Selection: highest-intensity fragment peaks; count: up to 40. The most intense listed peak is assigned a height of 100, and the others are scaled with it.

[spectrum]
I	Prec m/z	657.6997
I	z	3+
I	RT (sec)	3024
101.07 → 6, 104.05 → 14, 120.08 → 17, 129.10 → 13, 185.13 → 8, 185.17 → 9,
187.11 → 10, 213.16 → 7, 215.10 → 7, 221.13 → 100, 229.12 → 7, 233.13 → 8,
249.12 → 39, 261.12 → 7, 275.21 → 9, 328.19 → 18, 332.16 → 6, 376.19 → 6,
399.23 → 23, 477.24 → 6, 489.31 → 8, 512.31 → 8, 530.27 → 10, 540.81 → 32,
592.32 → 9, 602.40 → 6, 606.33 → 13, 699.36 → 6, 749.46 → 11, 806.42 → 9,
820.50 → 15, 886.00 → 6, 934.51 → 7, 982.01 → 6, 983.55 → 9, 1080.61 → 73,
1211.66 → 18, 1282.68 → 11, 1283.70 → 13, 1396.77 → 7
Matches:
1. TFLDVLAMPYAFIVDKK (confident)
Modifications: none
Monoisotopic mass: 1970.0587 Da
Matched intensity: 85%
Backbone bonds with an ion: 11 of 16
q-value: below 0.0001
Source protein: Heme-binding protein A (DEACI_2838, A0A8S0Y3K4)
Protein's organism: Acididesulfobacillus acetoxydans
Measured neutral mass: 1970.077 Da
Stretches of unproven order: T1-F2, L3-D4, V5-L6, V14-D15
Fragment assignments: 221.13 is a2, 1080.61 is y9, 249.12 is b2, 540.81 is y9^2, 399.23 is internal-DVLA, 1211.66 is y10, 328.19 is internal-LDV, 120.08 is F immonium, 820.50 is y7, 104.05 is M immonium, 606.33 is y10^2, 129.10 is y1-18, 1282.68 is y11, 749.46 is y6, 187.11 is y3-17^2, 275.21 is y2, 983.55 is y8, 592.32 is internal-PYAFI, 185.17 is internal-VL-28, 489.31 is y4, 185.13 is internal-LA, 261.12 is internal-PY, 229.12 is internal-LD, 215.10 is internal-DV, 213.16 is internal-VL, 332.16 is internal-PYA, 602.40 is y5, 477.24 is b4, 376.19 is internal-FLD

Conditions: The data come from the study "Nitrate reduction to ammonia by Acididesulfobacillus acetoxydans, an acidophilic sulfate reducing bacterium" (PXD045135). The sample was obtained from Acididesulfobacillus acetoxydans. Conditions of this sample: strain: DSM 29876; material: cells; medium: anoxic basal medium with glycerol and yeast extract; time: mid-exponential phase; treatment: nitrate as electron acceptor (20 mM nitrate). Cleaved with trypsin. Fragment spectra were generated by HCD and measured on Orbitrap Exploris 480.